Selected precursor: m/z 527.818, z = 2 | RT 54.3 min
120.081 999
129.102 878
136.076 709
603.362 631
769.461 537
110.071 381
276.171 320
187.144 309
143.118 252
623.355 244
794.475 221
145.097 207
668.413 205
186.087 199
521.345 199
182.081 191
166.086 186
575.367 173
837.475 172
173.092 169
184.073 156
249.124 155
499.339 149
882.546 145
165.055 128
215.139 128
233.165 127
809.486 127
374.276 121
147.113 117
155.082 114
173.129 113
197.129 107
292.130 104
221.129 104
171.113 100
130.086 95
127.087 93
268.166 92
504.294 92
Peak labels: 120.081 -> Imm-F, 129.102 -> y1-H2O, 130.086 -> y1-NH3, 145.097 -> a2, 147.113 -> y1, 155.082 -> b2-H2O, 173.092 -> b2, 268.166 -> b3-H2O, 374.276 -> y3, 521.345 -> y4, 668.413 -> y5, 769.461 -> y6, 882.546 -> y7
Shortlist: {"ATITFFKVK": "99%"}
Formula: C52H83N11O12
Intensity explained: 41%
Bond coverage: 6 of 8
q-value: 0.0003
Protein: Immunoglobulin heavy constant gamma 2 (IGHG2, P01859)
Protein positions: 362-370
Species: Homo sapiens
Measured neutral mass: 1053.621 Da
Order taken from the database: A1-T2, K7-V8

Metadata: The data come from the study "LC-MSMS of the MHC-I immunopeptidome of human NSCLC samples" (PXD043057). Sample: Homo sapiens. The sample: material: lung tumor tissue; clinical group: non-small cell lung carcinoma; extract: MHC class I immunoprecipitation (W6/32), eluted peptides. Note that the peptides were measured with no protease digestion. Instrument of acquisition: orbitrap.